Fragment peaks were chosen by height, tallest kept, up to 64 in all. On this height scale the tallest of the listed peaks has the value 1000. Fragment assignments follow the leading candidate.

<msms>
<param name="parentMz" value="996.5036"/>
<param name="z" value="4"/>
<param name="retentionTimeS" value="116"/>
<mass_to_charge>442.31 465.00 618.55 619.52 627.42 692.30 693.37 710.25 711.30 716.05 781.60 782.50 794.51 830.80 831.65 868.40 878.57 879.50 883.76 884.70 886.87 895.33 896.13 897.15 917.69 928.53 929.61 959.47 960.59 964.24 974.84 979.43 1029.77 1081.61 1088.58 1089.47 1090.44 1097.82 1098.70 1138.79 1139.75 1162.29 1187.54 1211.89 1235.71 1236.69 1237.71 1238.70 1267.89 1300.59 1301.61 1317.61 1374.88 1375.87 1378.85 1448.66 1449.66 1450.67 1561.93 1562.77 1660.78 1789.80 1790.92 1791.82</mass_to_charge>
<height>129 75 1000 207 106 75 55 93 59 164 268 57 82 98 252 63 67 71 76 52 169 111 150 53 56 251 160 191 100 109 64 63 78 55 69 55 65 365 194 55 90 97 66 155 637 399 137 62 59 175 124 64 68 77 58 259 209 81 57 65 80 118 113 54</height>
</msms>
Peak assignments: 442.31 -> y4, 465.00 -> y8^2+, 618.55 -> y11^2+, 692.30 -> b6-H2O, 710.25 -> b6, 781.60 -> b14^2+, 878.57 -> y15^2+, 928.53 -> y8, 929.61 -> y8 M+1, 964.24 -> y17^2+, 1088.58 -> y20-H2O^2+, 1097.82 -> y20^2+, 1138.79 -> y10, 1162.29 -> y21^2+, 1211.89 -> y22^2+, 1235.71 -> y11, 1236.69 -> y11 M+1, 1317.61 -> b12-H2O, 1374.88 -> b25^2+, 1448.66 -> b13, 1449.66 -> b13 M+1, 1561.93 -> b14, 1562.77 -> b14 M+1, 1660.78 -> b15, 1789.80 -> b16, 1790.92 -> b16 M+1
Leading candidate: AAFEQYPQEIASIIVEPVAGNM[Oxidation]NC[Carbamidomethyl]VPPLPEFLPGLR - 0.90
Theoretical neutral mass: 3982.0009 Da
Matched intensity: 57%
Cleavages seen: 11 of 35
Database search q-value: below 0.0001
Precursor neutral mass: 3981.985 Da

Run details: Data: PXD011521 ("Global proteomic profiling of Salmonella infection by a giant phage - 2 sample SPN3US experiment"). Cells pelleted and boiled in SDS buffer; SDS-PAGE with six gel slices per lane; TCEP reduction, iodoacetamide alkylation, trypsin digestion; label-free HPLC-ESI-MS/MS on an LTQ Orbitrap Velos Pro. Digestion of the proteins employed trypsin. Acquired on LTQ Orbitrap Velos. Low-resolution MS/MS; allow 0.5 m/z on fragment masses.